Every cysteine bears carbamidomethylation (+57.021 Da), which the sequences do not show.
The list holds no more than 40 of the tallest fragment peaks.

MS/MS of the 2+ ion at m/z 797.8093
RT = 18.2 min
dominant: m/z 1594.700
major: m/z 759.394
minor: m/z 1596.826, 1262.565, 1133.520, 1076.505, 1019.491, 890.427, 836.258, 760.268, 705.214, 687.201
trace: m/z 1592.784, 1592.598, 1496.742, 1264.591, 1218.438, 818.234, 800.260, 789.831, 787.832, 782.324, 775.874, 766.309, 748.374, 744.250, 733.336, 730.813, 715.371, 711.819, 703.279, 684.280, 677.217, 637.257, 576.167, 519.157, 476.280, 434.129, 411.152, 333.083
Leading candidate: DGCEGGEMPADVTTR
Reliability: highly likely
Elemental formula: C61H99N19O27S2
Share of listed intensity explained: 47%
Backbone bonds with an ion: 8 of 14
Source protein: Phosphoglycerate mutase (PDIGIT_LOCUS12690, A0A9W4XSZ3)
Location: 145-159
Measured neutral mass: 1593.604 Da
Order taken from the database: D1-C3, P9-D11, T13-R15
What each peak is: y7 759.394; y8 890.427; y10 1076.505; b7 705.214; y11 1133.520; b8 836.258; b7-H2O 687.201; y9 1019.491; y12 1262.565; b5 519.157; b6 576.167; b3 333.083; b8-H2O 818.234; b12 1218.438; a7 677.217; y4 476.280; y13-NH3^2 703.279

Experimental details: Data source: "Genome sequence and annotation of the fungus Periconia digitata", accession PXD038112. The sample analysed here came from Periconia digitata. Mycelium ground in liquid nitrogen, sequential Tris/NaCl/urea/guanidine extraction, reduction, alkylation, trypsin digestion, C18 cleanup; nanoUHPLC timsTOF Pro PASEF DDA, Aurora C18 column, 57 min gradient. Recorded for this sample: strain: Y3 (CNCM I-4278); material: mycelium. Peptides were produced with trypsin as the protease. Acquisition instrument: timsTOF Pro.